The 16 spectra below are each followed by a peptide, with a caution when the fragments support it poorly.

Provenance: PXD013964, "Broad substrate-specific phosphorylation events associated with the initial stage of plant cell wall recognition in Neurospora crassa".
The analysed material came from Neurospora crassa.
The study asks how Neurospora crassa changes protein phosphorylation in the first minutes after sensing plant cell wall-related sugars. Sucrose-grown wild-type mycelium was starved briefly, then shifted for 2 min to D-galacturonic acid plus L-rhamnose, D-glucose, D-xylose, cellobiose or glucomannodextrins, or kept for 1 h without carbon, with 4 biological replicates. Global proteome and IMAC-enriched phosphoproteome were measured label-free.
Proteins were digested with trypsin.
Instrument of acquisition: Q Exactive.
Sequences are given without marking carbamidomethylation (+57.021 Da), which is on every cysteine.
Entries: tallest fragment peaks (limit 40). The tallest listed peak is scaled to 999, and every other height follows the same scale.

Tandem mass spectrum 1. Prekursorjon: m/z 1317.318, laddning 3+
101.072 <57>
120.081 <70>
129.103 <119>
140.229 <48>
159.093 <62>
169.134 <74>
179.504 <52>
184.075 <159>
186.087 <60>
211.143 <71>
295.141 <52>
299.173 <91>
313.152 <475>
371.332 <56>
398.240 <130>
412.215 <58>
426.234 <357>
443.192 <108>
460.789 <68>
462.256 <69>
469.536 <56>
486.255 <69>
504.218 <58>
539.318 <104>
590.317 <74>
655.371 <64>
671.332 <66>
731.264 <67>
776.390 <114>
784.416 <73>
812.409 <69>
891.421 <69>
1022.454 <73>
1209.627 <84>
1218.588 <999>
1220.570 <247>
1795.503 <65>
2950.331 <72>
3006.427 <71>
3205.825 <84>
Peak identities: {"y(4)": 462.256, "y(5)": 590.317, "y(6)": 776.390, "y(7)": 891.421, "y(8)": 1022.454, "y(10)": 1218.588, "b(5)": 504.218, "y(1)-H2O": 129.103, "b(7)-NH3": 731.264, "int. PSQ-H2O": 295.141, "int. LNA": 299.173, "int. PSQ": 313.152, "int. VLNA": 398.240, "int. PSQI": 426.234, "int. PSQII": 539.318, "Q immonium": 101.072, "F immonium": 120.081, "W immonium": 159.093}
Candidates:
#1 GNFNADEIADVYVPSQIIGSEVLNAIPVMDWQESVK selected as M+2 45%
#2 GNFNADEIADVYVPSQIIGSEVLN(+0.98)AIPVMDWQESVK selected as M+1 10%

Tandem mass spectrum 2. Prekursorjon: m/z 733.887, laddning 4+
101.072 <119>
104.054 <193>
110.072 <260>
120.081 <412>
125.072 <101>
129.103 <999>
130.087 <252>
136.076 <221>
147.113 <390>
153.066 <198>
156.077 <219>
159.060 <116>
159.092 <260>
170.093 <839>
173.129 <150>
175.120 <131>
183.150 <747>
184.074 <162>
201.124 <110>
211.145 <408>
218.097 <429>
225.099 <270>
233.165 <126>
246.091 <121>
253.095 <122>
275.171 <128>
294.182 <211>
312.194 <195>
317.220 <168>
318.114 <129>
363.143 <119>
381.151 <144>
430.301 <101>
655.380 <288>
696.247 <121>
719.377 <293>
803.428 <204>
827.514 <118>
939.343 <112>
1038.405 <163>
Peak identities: {"y(1)": 147.113, "y(3)": 275.171, "y(7)": 719.377, "b(2)": 246.091, "y(1)-H2O": 129.103, "y(1)-NH3": 130.087, "y(2)-NH3": 201.124, "y(7)-CH4SO": 655.380, "a(2)": 218.097, "int. PLT-H2O": 294.182, "int. PLT": 312.194, "int. GME": 318.114, "M immonium": 104.054, "W immonium": 159.092}
Candidates:
#1 NMPLTAGMEVKPITVSATGWKPM(+15.99)SIGAK selected as M+1 60%

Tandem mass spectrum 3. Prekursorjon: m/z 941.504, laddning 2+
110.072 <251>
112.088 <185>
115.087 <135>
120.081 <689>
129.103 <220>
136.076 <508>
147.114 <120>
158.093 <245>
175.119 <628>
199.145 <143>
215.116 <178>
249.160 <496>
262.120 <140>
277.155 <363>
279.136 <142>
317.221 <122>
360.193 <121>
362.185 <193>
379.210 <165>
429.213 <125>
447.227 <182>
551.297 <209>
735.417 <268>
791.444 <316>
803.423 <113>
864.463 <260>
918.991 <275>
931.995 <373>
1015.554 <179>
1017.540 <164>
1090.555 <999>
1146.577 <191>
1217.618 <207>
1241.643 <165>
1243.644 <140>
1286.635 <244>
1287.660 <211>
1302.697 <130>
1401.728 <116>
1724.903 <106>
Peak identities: {"y(1)": 175.119, "y(3)": 379.210, "y(5)": 551.297, "y(7)": 735.417, "y(8)": 864.463, "y(10)": 1090.555, "b(2)": 277.155, "b(7)": 791.444, "b(9)": 1017.540, "b(10)": 1146.577, "b(11)": 1217.618, "y(1)-NH3": 158.093, "y(2)-NH3": 215.116, "y(3)-NH3": 362.185, "b(3)-H2O": 360.193, "b(4)-H2O": 447.227, "a(2)": 249.160, "precursor-H2O^2": 931.995, "R-NH3 immonium": 112.088, "F immonium": 120.081, "Y immonium": 136.076}
Candidates:
#1 IYTSLGRPEEAIATFGR selected as M+1 99%
Elemental formula: C84H133N23O26
Organism: Neurospora crassa

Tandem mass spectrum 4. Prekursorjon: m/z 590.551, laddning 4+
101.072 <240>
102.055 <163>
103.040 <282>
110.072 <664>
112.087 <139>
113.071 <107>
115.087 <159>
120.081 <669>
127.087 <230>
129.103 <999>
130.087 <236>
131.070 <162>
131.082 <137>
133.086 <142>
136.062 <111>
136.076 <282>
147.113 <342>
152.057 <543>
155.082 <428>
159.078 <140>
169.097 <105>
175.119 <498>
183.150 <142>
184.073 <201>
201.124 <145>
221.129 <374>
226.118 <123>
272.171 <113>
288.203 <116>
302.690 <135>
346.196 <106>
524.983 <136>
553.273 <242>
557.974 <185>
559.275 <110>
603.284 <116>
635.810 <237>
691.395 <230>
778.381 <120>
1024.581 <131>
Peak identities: {"y(1)": 147.113, "b(2)": 159.078, "y(1)-H2O": 129.103, "y(1)-NH3": 130.087, "y(7)-H3PO4": 691.395, "y(7)-H3PO4^2": 346.196, "a(2)": 131.082, "H immonium": 110.072, "R-NH3 immonium": 112.087}
Candidates:
#1 GTPGVGTTIRPTSGSSLGS(+79.97)PLAHK selected as M+1 30%

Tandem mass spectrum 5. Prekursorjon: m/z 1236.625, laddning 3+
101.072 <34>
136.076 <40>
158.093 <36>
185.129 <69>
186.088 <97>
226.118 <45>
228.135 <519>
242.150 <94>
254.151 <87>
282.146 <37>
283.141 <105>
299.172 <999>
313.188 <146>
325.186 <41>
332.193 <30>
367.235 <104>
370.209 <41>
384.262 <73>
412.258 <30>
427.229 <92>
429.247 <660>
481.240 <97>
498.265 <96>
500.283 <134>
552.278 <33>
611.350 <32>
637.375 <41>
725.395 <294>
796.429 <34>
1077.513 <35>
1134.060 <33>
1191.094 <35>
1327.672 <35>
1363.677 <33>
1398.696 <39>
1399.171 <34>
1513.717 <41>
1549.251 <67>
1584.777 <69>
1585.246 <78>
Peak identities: {"y(3)": 332.193, "y(4)": 429.247, "y(5)": 500.283, "y(7)": 725.395, "y(8)": 796.429, "y(22)^2": 1191.094, "y(26)^2": 1398.696, "y(28)^2": 1513.717, "y(29)^2": 1549.251, "y(30)^2": 1584.777, "b(2)": 228.135, "b(3)": 299.172, "b(4)": 412.258, "b(6)": 611.350, "b(13)": 1327.672, "b(3)-NH3": 282.146, "a(4)": 384.262, "int. NA-CO": 158.093, "int. AL": 185.129, "int. NA": 186.088, "int. PQ": 226.118, "int. LQ": 242.150, "int. PGQ": 283.141, "int. ALQ": 313.188, "int. NALQ": 427.229, "Q immonium": 101.072}
Candidates:
#1 INALQAATEAACLILGVDETIRN(+0.98)EESQAPQAPGQK 20%
#2 INALQAATEAACLILGVDETIRNEESQ(+0.98)APQAPGQK 15%

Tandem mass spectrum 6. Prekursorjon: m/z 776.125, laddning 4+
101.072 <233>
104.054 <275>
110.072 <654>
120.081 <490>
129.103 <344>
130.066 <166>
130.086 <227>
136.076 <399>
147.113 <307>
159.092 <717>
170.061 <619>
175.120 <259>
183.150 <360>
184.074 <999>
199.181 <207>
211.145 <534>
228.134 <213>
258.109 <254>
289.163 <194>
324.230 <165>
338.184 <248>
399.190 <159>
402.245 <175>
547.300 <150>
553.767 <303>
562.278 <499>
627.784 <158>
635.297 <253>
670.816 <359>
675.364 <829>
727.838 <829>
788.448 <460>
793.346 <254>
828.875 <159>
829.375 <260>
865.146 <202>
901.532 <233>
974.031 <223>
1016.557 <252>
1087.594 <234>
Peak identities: {"y(1)": 175.120, "y(3)": 289.163, "y(4)": 402.245, "y(5)": 562.278, "y(6)": 675.364, "y(7)": 788.448, "y(8)": 901.532, "y(9)": 1016.557, "y(10)": 1087.594, "b(3)": 338.184, "b(11)^2": 553.767, "b(12)^2": 635.297, "b(13)^2": 670.816, "b(14)^2": 727.838, "b(16)^2": 828.875, "int. VQ": 228.134, "int. QE": 258.109, "Q immonium": 101.072, "M immonium": 104.054, "H immonium": 110.072, "Y immonium": 136.076, "b(16)^2 isotope": 829.375}
Candidates:
#1 SLHMLGMHGAAYANMAVQEADLIICLGGR selected as M+2 50%
#2 SLHMLGMHGAAYANMAVQ(+0.98)EADLIICLGGR selected as M+1 45%
Organism: Neurospora crassa

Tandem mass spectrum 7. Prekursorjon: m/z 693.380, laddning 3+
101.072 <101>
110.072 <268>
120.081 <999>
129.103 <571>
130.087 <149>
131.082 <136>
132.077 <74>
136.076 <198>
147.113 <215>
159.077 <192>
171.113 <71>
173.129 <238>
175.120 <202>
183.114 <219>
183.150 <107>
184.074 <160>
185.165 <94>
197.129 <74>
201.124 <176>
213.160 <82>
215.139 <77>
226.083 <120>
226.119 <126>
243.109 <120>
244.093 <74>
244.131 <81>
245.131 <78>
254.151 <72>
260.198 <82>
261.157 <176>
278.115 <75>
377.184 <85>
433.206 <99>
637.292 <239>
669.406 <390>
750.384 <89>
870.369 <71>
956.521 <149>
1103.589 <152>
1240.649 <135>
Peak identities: {"y(1)": 175.120, "y(7)": 669.406, "y(10)": 956.521, "y(11)": 1103.589, "y(12)": 1240.649, "b(2)": 201.124, "b(2)-H2O": 183.114, "b(3)-H2O": 254.151, "a(2)": 173.129, "int. SA-CO": 131.082, "int. SA": 159.077, "int. GI": 171.113, "int. AGGG": 243.109, "int. ADG": 244.093, "H immonium": 110.072, "F immonium": 120.081}
Candidates:
#1 LSAGGGPLALHFTADGPGGIIR selected as M+1 90%
Elemental formula: C93H149N27O27
Organism: Neurospora crassa

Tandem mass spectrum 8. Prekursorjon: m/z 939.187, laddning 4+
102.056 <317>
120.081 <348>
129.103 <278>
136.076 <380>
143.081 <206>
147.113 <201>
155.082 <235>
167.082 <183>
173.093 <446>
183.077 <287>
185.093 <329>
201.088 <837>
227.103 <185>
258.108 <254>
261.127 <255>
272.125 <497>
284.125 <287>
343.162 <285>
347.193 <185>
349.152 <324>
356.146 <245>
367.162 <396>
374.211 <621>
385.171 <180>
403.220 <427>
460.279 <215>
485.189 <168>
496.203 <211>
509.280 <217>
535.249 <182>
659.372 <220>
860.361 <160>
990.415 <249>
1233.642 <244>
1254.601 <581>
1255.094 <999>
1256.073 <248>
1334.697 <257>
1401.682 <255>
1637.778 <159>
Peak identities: {"y(1)": 147.113, "y(3)": 347.193, "y(4)": 460.279, "y(6)": 659.372, "y(12)": 1401.682, "y(21)^2": 1254.601, "b(2)": 201.088, "b(9)": 860.361, "y(1)-H2O": 129.103, "b(2)-H2O": 183.077, "b(3)-H2O": 284.125, "b(4)-H2O": 385.171, "a(1)": 102.056, "a(2)": 173.093, "int. GEA": 258.108, "int. EAA": 272.125, "int. EAAA": 343.162, "int. PEE": 356.146, "int. PEEE": 485.189, "Y immonium": 136.076, "y(21)^2 isotope": 1255.094}
Candidates:
#1 EATTEGEAAAEAIPEEEEEKHVSYSEYLAQLAEK selected as M+2 60%

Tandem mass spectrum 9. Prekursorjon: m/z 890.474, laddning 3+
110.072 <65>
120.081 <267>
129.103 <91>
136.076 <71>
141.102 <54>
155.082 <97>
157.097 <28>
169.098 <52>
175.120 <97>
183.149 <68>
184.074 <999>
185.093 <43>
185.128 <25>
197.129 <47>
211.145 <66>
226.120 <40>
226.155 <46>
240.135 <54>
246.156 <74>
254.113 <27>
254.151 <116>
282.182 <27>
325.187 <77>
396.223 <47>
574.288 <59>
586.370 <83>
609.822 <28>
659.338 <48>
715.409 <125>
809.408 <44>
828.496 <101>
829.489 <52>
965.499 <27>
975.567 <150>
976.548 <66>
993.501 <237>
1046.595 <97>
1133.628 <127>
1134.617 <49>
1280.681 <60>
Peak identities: {"y(1)": 175.120, "y(2)": 246.156, "y(5)": 586.370, "y(6)": 715.409, "y(7)": 828.496, "y(8)": 975.567, "y(9)": 1046.595, "y(10)": 1133.628, "y(11)": 1280.681, "b(2)": 185.093, "b(10)": 993.501, "b(12)^2": 574.288, "b(14)^2": 659.338, "b(3)-H2O": 254.113, "a(2)": 157.097, "a(10)": 965.499, "int. PG": 155.082, "int. LA": 185.128, "int. VP": 197.129, "int. GVP": 254.151, "int. PGVA": 325.187, "int. PGVAA": 396.223, "H immonium": 110.072, "F immonium": 120.081}
Candidates:
#1 PSSVIESHGVPGVAAFSAFLENLLAR selected as M+1 99%
Elemental formula: C121H190N32O36
Organism: Neurospora crassa

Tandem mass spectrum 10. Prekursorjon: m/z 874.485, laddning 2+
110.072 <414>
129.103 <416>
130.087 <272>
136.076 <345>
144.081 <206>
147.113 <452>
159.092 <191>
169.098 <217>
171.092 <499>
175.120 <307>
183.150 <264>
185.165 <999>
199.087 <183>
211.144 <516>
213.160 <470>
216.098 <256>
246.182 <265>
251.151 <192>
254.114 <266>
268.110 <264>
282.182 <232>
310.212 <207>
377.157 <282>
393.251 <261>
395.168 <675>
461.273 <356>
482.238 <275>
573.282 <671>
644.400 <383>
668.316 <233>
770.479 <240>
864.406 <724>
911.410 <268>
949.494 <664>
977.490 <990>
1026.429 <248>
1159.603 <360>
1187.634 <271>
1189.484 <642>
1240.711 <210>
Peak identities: {"y(1)": 147.113, "y(2)": 246.182, "y(4)": 461.273, "y(7)": 770.479, "b(5)": 573.282, "b(7)": 864.406, "b(8)": 977.490, "b(10)": 1187.634, "y(1)-H2O": 129.103, "y(1)-NH3": 130.087, "a(8)": 949.494, "int. PLV": 310.212, "Y immonium": 136.076}
Candidates:
#1 RMAVDYQIPLVTNVK selected as M+1 99%
Elemental formula: C78H131N21O22S
Organism: Neurospora crassa

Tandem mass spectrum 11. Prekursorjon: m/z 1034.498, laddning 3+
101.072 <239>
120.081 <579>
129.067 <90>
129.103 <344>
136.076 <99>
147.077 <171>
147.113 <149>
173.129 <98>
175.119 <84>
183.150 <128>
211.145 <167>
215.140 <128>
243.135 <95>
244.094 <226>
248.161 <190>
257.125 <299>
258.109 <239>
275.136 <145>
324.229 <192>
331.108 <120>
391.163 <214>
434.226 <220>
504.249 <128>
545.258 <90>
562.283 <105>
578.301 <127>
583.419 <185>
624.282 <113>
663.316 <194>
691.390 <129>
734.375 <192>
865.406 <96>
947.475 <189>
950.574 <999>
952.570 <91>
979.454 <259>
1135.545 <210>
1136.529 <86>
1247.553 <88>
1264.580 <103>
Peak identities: {"y(1)": 147.113, "y(2)": 248.161, "y(4)": 434.226, "y(5)": 562.283, "y(7)": 734.375, "y(8)": 865.406, "y(9)": 979.454, "y(11)": 1135.545, "y(12)": 1264.580, "b(3)": 391.163, "b(4)": 504.249, "b(11)": 1247.553, "b(11)^2": 624.282, "y(1)-H2O": 129.103, "y(5)-NH3": 545.258, "int. GAE": 258.109, "Q immonium": 101.072, "F immonium": 120.081}
Candidates:
#1 FDQLKDENGAELGAFSLEGVNMATQGETK selected as M+2 90%
Elemental formula: C132H207N35O49S
Organism: Neurospora crassa

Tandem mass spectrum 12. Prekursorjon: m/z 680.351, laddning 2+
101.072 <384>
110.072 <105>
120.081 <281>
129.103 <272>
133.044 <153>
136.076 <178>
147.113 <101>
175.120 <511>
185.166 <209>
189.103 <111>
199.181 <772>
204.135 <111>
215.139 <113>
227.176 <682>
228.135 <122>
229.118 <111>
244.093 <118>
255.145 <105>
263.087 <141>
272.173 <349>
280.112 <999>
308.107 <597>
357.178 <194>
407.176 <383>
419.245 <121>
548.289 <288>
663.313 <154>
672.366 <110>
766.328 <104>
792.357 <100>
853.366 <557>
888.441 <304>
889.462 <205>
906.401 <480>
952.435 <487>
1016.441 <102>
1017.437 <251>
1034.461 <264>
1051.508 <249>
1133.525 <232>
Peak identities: {"y(1)": 175.120, "y(3)": 419.245, "y(4)": 548.289, "y(5)": 663.313, "y(6)": 792.357, "y(7)": 906.401, "y(8)": 1034.461, "y(9)": 1133.525, "b(2)": 227.176, "y(8)-H2O": 1016.441, "y(8)-NH3": 1017.437, "a(2)": 199.181, "Q immonium": 101.072}
Candidates:
#1 LLVQNQ(+0.98)DEMIR 95%
Elemental formula: C57H98N16O20S
Organism: Neurospora crassa

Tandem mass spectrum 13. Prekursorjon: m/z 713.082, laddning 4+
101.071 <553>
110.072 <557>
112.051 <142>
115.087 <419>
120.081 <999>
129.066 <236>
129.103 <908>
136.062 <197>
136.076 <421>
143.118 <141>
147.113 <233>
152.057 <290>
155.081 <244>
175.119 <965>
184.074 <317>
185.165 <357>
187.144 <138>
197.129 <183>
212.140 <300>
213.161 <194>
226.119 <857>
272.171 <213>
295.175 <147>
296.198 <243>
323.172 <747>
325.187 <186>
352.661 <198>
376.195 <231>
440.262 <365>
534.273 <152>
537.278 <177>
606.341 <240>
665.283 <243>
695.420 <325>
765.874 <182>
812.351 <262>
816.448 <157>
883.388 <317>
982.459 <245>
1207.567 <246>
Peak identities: {"y(1)": 175.119, "y(2)": 272.171, "y(4)": 440.262, "y(6)^2": 352.661, "b(2)": 129.066, "y(6)-H3PO4": 606.341, "a(2)": 101.071, "H immonium": 110.072, "Y immonium": 136.076}
Candidates:
#1 GAGTNAASHLYDDDLIKADGSAPS(+79.97)PAPR selected as M+2 55%

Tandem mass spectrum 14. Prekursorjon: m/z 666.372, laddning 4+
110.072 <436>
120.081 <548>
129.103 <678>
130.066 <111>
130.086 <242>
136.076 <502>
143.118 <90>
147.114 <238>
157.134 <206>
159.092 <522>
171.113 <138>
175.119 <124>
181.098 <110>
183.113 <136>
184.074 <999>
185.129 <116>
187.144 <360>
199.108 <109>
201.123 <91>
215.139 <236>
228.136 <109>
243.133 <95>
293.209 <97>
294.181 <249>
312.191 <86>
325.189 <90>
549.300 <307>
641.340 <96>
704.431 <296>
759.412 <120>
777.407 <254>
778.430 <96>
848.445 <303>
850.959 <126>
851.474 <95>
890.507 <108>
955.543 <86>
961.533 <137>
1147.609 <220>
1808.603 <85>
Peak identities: {"y(1)": 147.114, "y(7)": 704.431, "y(8)": 890.507, "y(10)": 1147.609, "b(5)": 549.300, "b(7)": 777.407, "b(8)": 848.445, "b(9)": 961.533, "b(15)^2": 850.959, "y(1)-H2O": 129.103, "y(1)-NH3": 130.086, "b(3)-H2O^2": 181.098, "b(7)-H2O": 759.412, "int. LPT-H2O": 294.181, "int. LPT": 312.191, "Y immonium": 136.076, "W immonium": 159.092}
Candidates:
#1 KYSGILDALPTLLEWAWSAGITKK selected as M+1 90%
Elemental formula: C126H197N29O34
Organism: Neurospora crassa

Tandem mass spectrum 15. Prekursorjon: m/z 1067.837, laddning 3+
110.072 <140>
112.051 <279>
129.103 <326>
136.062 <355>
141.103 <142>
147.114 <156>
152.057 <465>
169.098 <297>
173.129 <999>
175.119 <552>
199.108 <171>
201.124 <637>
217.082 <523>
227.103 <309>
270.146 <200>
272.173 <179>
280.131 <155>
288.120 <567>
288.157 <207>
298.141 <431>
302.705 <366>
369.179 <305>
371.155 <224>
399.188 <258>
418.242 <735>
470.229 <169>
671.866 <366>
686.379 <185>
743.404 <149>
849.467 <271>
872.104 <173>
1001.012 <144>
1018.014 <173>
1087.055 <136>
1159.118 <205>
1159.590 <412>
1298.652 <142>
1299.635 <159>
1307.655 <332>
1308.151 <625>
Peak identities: {"y(1)": 175.119, "y(4)": 418.242, "y(7)": 743.404, "y(13)^2": 671.866, "b(2)": 201.124, "b(3)": 288.157, "y(17)-H3PO4^2": 849.467, "y(20)-H3PO4^2": 1001.012, "y(22)-H3PO4^2": 1087.055, "y(27)-H3PO4^2": 1307.655, "b(3)-H2O": 270.146, "b(4)-H2O": 399.188, "b(5)-H2O": 470.229, "a(2)": 173.129, "int. AP-CO": 141.103, "int. AP": 169.098, "int. PE-CO": 199.108, "int. SE": 217.082, "int. PE": 227.103, "int. EAP-H2O": 280.131, "int. SEA": 288.120, "int. EAP": 298.141, "int. APEA": 369.179, "y(27)-H3PO4^2 isotope": 1308.151}
Candidates:
#1 TVSEAPEAGSTASTDSKAS(+79.97)PFGAARPIDTAAR selected as M+2 75%
#2 TVSEAPEAGSTASTDS(+79.97)KASPFGAARPIDTAAR selected as M+2 15%
Organism: Neurospora crassa

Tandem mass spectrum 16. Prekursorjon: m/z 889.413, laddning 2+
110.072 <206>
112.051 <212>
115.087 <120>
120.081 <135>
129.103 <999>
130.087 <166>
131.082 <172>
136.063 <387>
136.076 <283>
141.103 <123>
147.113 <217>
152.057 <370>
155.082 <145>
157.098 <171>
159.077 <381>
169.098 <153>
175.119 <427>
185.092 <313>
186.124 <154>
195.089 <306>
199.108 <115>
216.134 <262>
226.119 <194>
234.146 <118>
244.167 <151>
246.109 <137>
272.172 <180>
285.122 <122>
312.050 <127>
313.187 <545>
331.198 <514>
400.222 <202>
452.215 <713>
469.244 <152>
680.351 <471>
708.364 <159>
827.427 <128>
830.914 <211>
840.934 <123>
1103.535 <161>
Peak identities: {"y(1)": 147.113, "y(2)": 234.146, "y(3)": 331.198, "b(2)": 159.077, "b(3)": 246.109, "y(1)-H2O": 129.103, "y(1)-NH3": 130.087, "y(2)-H2O": 216.134, "y(3)-H2O": 313.187, "y(4)-H3PO4": 400.222, "b(9)-H2O^2": 452.215, "a(2)": 131.082, "F immonium": 120.081}
Candidates:
#1 SASPSKFESLASSS(+79.97)PSK selected as M+1 30%
#2 SASPSKFES(+79.97)LASSSPSK selected as M+1 10%